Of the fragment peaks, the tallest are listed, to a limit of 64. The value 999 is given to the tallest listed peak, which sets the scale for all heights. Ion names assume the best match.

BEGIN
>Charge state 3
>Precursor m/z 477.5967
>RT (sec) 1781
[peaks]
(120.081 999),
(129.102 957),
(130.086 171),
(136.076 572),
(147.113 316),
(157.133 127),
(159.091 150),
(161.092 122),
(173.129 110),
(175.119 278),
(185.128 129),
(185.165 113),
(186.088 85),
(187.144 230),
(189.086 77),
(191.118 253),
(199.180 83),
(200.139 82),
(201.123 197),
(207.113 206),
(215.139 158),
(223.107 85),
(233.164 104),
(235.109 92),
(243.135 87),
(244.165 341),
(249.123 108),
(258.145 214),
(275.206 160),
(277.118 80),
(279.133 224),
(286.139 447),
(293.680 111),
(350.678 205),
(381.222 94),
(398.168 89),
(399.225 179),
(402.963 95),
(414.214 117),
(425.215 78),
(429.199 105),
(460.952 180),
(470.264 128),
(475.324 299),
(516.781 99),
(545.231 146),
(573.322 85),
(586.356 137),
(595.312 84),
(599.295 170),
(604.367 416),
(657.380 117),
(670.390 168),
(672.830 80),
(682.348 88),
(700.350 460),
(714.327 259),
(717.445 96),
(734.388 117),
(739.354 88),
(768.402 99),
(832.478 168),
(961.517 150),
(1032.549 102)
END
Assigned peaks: 147.11 -> y1, 275.21 -> y2, 475.32 -> y4, 604.37 -> y5, 717.45 -> y6, 832.48 -> y7, 961.52 -> y8, 1032.55 -> y9, 516.78 -> y9++, 573.32 -> y10++, 286.14 -> b2, 399.23 -> b3, 470.26 -> b4, 599.30 -> b5, 714.33 -> b6, 414.21 -> b7++, 130.09 -> y1-NH3, 586.36 -> y5-H2O, 293.68 -> y5-H2O++, 129.10 -> a1, 258.15 -> a2, 429.20 -> int. LAED
Plausible peptides:
1. K[Formyl]ELAEDIESLKK [55%]
2. [Formyl]-KELAEDIESLKK [30%]
The fragments leave the site open.

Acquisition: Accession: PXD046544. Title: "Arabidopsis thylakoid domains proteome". Sample species: Arabidopsis thaliana. Conditions of this sample: strain: Col-0; genotype: wild type; material: thylakoid stroma lamellae fraction. Proteolysis: trypsin. Fragment spectra were generated by HCD and measured on Q Exactive.